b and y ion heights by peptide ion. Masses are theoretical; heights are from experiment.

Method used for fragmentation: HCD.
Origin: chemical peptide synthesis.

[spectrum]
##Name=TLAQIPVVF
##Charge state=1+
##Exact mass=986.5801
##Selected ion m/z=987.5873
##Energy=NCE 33
215.139[599][b2+] 265.155[420][y2+] 286.176[290][b3+] 414.235[999][b4+] 461.276[669][y4+]
527.319[340][b5+] 574.360[110][y5+]

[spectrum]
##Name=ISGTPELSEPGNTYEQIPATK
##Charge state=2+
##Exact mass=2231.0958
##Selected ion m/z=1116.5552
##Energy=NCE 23
248.160[29][y2+] 359.193[88][b4+] 416.250[999][y4+] 529.334[88][y5+] 585.288[118][b6+]
657.393[59][y6+] 698.372[147][b7+] 785.404[59][b8+] 786.436[59][y7+] 914.447[382][b9+]
937.463[940][y17++] 949.499[29][y8+] 987.986[29][y18++] 1016.497[88][y19++] 1050.547[59][y9+]
1318.664[999][y12+] 1447.706[147][y13+] 1534.738[235][y14+] 1647.822[88][y15+] 1816.860[176][b17+]
1873.918[88][y17+]

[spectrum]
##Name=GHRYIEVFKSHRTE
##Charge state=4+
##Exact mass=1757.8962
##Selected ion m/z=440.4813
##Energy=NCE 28
148.060[97][y1+] 176.098[145][b3++] 195.088[258][b2+] 249.108[64][y2+] 257.630[226][b4++]
271.638[306][y4++] 314.172[483][b5++] 315.154[628][y5++] 335.182[48][y8+++] 351.189[177][b3+]
377.542[32][b9+++] 378.693[693][b6++] 379.201[419][y6++] 405.209[258][y3+] 406.552[129][b10+++]
428.227[435][b7++] 452.239[64][b11+++] 452.735[532][y7++] 501.761[129][b8++] 502.270[709][y8++]
504.272[64][b12+++] 514.252[274][b4+] 522.279[983][y12+++] 537.955[16][b13+++] 542.268[435][y4+]
565.809[48][b9++] 566.791[999][y9++] 567.966[193][y13+++] 609.325[48][b10++] 623.333[129][y10++]
627.336[81][b5+] 629.300[758][y5+] 704.865[81][y11++] 756.379[193][b6+] 757.395[193][y6+]
855.447[226][b7+] 904.464[48][y7+] 1002.516[97][b8+] 1003.532[64][y8+]

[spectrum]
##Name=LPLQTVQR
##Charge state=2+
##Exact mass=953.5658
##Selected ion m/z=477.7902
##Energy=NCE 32
175.119[90][y1+] 211.144[370][b2+] 303.178[50][y2+] 316.180[20][y5++] 324.228[30][b3+]
372.722[20][y6++] 402.246[70][y3+] 421.248[899][y7++] 452.287[20][b4+] 503.294[480][y4+]
631.352[999][y5+] 744.436[849][y6+] 841.489[380][y7+]

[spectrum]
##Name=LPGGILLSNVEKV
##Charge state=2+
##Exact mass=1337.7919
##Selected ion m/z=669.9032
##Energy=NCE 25
211.144[80][b2+] 246.181[150][y2+] 268.166[20][b3+] 325.187[90][b4+] 375.224[50][y3+]
438.271[160][b5+] 474.292[20][y4+] 551.355[100][b6+] 588.335[20][y5+] 611.364[20][b12++]
613.361[999][y12++] 664.439[70][b7+] 675.367[120][y6+] 788.451[90][y7+] 865.514[20][b9+]
901.535[130][y8+] 964.583[50][b10+] 1014.619[20][y9+] 1071.641[20][y10+] 1093.625[130][b11+]
1128.662[110][y11+] 1225.715[30][y12+]

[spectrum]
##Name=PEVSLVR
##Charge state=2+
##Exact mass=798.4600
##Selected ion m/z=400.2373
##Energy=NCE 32
175.119[400][y1+] 227.103[579][b2+] 274.187[50][y2+] 326.171[60][b3+] 387.271[70][y3+]
474.303[500][y4+] 573.372[999][y5+] 702.414[929][y6+]